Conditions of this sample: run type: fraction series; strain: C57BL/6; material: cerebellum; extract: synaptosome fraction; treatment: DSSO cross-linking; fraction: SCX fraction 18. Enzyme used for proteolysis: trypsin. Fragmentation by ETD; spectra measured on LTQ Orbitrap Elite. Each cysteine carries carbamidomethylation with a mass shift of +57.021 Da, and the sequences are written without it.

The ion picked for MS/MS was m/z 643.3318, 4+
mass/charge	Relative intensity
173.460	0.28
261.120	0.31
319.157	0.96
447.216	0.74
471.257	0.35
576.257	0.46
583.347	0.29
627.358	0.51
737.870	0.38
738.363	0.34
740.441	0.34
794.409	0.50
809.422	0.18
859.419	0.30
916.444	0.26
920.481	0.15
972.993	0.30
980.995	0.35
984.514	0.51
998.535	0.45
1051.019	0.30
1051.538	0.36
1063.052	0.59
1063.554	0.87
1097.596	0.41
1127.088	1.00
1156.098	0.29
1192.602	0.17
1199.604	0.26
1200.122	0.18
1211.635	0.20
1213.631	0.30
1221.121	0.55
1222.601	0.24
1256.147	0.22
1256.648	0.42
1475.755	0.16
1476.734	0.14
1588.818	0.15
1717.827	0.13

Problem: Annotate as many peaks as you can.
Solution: z3 +MGK at 319.16 | z4 +Q at 447.22 | z5 +E at 576.26 | z13²⁺ at 737.87 | z14²⁺ +L at 794.41 | z16²⁺ +DE at 916.44 | z17²⁺ +L at 972.99 | z18²⁺ +R at 1051.02 | z20²⁺ +LP at 1156.10 | c2 +EN at 261.12 | c4 +LP at 471.26 | c5 +R at 627.36 | c6 +L at 740.44 | c8 +DE at 984.51 | c9 +L at 1097.60 | c10 +N at 1211.64 | c16²⁺ at 920.48 | c17²⁺ +R at 998.54 | c18²⁺ +E at 1063.05 | c19²⁺ +Q at 1127.09 | c20²⁺ +M at 1192.60 | c21²⁺ +G at 1221.12 | z14+H at 1588.82 | c18²⁺ 13C at 1063.55

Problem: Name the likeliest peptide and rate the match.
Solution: ENLPRLDELNQTGQTLREQMGK
P(correct): 99%
Not ruled out: none

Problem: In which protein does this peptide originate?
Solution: Utrophin (Utrn, E9Q6R7), residues 740 to 761.

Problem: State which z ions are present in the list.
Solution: z3, z4, z5, z13, z14, z16, z17, z18 and z20.

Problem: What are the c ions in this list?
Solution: c2, c4, c5, c6, c8, c9, c10, c16, c17, c18, c19, c20 and c21.